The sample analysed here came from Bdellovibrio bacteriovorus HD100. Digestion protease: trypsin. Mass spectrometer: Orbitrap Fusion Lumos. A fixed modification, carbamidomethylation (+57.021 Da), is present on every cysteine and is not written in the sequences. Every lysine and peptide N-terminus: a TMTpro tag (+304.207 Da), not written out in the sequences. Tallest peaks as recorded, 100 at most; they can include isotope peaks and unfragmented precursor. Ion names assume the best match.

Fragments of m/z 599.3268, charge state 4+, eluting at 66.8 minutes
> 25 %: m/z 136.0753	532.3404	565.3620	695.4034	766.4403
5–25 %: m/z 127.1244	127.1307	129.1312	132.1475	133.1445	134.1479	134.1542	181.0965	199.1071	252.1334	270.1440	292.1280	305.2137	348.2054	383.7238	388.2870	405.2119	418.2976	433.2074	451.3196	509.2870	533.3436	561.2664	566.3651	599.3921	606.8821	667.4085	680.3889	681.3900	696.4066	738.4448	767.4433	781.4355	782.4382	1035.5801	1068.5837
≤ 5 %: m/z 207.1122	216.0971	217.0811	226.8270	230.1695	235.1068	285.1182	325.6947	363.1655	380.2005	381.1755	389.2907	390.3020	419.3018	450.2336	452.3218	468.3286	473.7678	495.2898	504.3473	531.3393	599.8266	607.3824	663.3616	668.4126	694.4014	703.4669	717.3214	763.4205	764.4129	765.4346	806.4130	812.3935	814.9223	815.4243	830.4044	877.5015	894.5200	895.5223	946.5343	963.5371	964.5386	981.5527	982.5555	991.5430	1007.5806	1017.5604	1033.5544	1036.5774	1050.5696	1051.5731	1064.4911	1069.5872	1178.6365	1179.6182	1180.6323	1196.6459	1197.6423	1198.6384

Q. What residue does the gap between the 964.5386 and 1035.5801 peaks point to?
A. Spacing 71.0415 -> alanine (A), residue mass 71.0371.

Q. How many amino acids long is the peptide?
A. 16 amino acid residues.

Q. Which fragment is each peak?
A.
- b2, 532.3404
- b3, 695.4034
- b4, 766.4403
- Imm-Y, 136.0753
- y2, 565.3620
- y1, 451.3196
- a3, 667.4085
- y4, 781.4355
- y3, 680.3889
- b3 isotope, 696.4066
- internal-APT-H2O, 252.1334
- b1, 418.2976
- b2 isotope, 533.3436
- internal-PT-H2O, 181.0965
- b4 isotope, 767.4433
- intact tag, 305.2137
- reporter ion, 127.1244
- internal-APT, 270.1440
- reporter ion, 134.1542
- reporter ion, 129.1312
- reporter ion, 127.1307
- a4, 738.4448
- reporter ion, 134.1479
- reporter ion, 133.1445
- y7, 1068.5837
- y4 isotope, 782.4382
- y3 isotope, 681.3900
- internal-PT, 199.1071
- reporter ion, 132.1475
- b7, 1035.5801
- internal-YQ, 292.1280
- y2 isotope, 566.3651
- internal-YAPT, 433.2074
- internal-PTAYQ, 561.2664
- b6, 964.5386
- a2, 504.3473
- y5, 894.5200
- a3 isotope, 668.4126
- y6, 981.5527
- y3-NH3, 663.3616
- y1 isotope, 452.3218
- y7 isotope, 1069.5872
- internal-TD, 217.0811
- y4-NH3, 764.4129
- internal-AYQ, 363.1655
- y4-H2O, 763.4205
- a1, 390.3020
- b6-H2O, 946.5343
- y6 isotope, 982.5555
- b1 isotope, 419.3018
- internal-YA-CO, 207.1122
- y8, 1196.6459
- internal-QS, 216.0971
- b7-H2O, 1017.5604
- internal-YA, 235.1068
- b7 isotope, 1036.5774
- y7-H2O, 1050.5696
- y7-H2O isotope, 1051.5731
- y8-NH3, 1179.6182
- a7, 1007.5806
- y12++, 814.9223
- y5 isotope, 895.5223
- prec++, 1197.6423
- y6-H2O, 963.5371
- y12++ isotope, 815.4243
- y5-NH3, 877.5015
- y8-H2O, 1178.6365
- y12-NH3++, 806.4130

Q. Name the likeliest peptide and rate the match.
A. LNYAPTAYQSSLTDNK
Confidence: confident

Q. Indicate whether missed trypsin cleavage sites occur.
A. There are none.

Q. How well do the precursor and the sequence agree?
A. Calculated m/z: 599.3254; error: +2.4 ppm.

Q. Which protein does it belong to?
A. Porin (Bd0425, Q6MQN6), residues 79 to 94.